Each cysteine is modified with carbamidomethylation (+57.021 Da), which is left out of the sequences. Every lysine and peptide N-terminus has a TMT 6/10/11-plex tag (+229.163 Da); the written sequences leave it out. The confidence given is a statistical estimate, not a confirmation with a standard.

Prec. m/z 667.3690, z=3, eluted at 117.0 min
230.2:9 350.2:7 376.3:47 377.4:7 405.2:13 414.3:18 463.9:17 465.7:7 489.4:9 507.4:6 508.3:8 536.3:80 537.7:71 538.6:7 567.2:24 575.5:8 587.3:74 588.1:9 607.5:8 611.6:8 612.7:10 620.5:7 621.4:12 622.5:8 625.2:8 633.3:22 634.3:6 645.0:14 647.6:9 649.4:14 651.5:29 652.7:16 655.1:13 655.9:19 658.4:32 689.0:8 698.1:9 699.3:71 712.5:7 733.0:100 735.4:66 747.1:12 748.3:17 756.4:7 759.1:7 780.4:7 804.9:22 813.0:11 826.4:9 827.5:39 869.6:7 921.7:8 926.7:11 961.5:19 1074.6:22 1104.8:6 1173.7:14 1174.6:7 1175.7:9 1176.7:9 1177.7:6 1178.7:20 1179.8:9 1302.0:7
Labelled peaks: 350.2 (y3^2), 376.3 (y1), 377.4 (y1+i), 414.3 (y4^2), 463.9 (y5^2), 536.3 (y2), 537.7 (b7^2), 587.3 (b8^2), 633.3 (y8^2), 651.5 (b9^2), 699.3 (y3), 733.0 (b10^2), 735.4 (b4), 813.0 (b11^2 or y11-H2O^2), 827.5 (y4), 961.5 (b6), 1074.6 (b7), 1173.7 (b8), 1174.6 (b8+i)
Rank 1: QYTIPEIVQYCK
Confidence in the match: 0.99
Mods: only the fixed ones | Chemical formula: C86[13C]8H148N18[15N]2O25S | Matched intensity: 60% | Observed mass: 1999.085 Da

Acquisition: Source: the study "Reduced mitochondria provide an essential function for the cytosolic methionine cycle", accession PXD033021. Source organism: Paratrimastix pyriformis. Sample conditions: material: cells; tmt channels: differential centrifugation subcellular fractions (LOPIT). Proteins were cut into peptides with trypsin. MS instrument: Orbitrap Fusion | fragmentation: CID. Fragment tolerance: 0.5 m/z.